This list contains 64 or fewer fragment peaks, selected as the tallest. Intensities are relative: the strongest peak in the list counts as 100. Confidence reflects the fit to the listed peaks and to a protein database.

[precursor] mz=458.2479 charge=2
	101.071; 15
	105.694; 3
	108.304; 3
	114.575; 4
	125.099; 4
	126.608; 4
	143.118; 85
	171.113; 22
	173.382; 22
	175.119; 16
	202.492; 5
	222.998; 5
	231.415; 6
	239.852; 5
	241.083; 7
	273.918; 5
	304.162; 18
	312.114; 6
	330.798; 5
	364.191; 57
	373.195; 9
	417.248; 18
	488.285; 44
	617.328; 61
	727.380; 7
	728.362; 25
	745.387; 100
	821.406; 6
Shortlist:
1. GIQEALER - 99%
Mods: none | Chemical formula: C38H66N12O14 | Calculated monoisotopic mass: 914.4821 Da | Mass error: -1.0 ppm | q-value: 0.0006 | Taxon: Ferrimicrobium acidiphilum
Interpreted peaks: 175.119 [y1+], 304.162 [y2+], 417.248 [y3+], 488.285 [y4+], 617.328 [y5+], 745.387 [y6+], 373.195 [y6++], 171.113 [b2+], 727.380 [y6-H2O+], 728.362 [y6-NH3+], 364.191 [y6-H2O++], 143.118 [a2+], 101.071 [immonium Q]

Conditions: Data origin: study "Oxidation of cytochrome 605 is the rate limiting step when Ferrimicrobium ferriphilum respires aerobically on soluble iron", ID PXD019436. Sampled organism(s): Ferrimicrobium acidiphilum DSM 19497. The study asks which respiratory proteins let the acidophilic actinobacterium Ferrimicrobium acidiphilum oxidise extracellular ferrous iron, combining in situ absorbance kinetics on intact cells with genomic and proteomic analysis. For the proteome, a single cell pellet was digested and fractionated offline into 12 fractions, each analysed by LC-MS/MS. Recorded for this sample: strain: DSM 19497; material: cells. Digestion: trypsin. Peptides were fragmented with HCD and the spectra were recorded on Orbitrap Fusion.